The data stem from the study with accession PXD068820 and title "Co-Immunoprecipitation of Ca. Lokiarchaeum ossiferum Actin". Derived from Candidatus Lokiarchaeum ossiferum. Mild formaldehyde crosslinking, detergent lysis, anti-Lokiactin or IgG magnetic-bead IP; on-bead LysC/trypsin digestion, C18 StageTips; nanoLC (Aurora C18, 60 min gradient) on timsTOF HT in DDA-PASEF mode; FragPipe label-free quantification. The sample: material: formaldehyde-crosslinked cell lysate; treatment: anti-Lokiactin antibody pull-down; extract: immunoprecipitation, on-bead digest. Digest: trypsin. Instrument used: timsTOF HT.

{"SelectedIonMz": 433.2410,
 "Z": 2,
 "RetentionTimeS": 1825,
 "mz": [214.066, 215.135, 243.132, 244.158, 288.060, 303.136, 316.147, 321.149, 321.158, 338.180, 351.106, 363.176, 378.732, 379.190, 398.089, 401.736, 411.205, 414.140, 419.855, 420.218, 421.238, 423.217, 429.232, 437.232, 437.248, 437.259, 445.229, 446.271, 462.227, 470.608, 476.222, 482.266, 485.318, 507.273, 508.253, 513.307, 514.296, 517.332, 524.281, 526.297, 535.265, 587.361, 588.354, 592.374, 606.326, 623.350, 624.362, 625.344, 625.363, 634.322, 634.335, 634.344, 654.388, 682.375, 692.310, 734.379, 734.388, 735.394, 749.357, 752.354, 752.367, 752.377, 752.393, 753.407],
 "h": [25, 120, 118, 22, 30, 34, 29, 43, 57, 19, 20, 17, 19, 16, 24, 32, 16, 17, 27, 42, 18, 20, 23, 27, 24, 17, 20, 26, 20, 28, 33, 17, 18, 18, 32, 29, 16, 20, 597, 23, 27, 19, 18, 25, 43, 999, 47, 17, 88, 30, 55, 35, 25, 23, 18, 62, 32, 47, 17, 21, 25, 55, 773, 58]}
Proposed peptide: IEVSVYR
Confidence: near certain
Explained intensity: 67%
Bond coverage: 5 of 6
Peak assignments:
  623.350 y5
  752.393 y6
  524.281 y4
  215.135 a2
  243.132 b2
  734.379 y6-H2O
  321.158 y2-NH3
  606.326 y5-NH3
  420.218 y3-NH3
  316.147 int. EVS
  437.248 y3
  429.232 b4
  338.180 y2